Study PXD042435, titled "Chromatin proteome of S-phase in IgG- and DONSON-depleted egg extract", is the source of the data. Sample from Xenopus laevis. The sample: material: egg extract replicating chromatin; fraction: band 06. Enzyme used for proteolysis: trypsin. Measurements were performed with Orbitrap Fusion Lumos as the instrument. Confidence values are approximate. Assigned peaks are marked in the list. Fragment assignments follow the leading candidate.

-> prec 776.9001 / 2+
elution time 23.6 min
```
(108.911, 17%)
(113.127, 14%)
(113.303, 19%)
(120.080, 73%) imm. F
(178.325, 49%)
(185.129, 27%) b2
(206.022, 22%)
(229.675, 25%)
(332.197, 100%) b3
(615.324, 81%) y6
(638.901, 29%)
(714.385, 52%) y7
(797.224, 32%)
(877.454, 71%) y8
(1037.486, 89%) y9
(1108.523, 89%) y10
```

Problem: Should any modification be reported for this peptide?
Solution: Yes, report carbamidomethylation on C6.

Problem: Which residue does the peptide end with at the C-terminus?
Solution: Arginine, written R.

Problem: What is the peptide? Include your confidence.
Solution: {"LAFLAC(cam)YVGATNPR": "99%"}

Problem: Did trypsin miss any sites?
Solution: Missed cleavages: none.

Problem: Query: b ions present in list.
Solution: b2 and b3.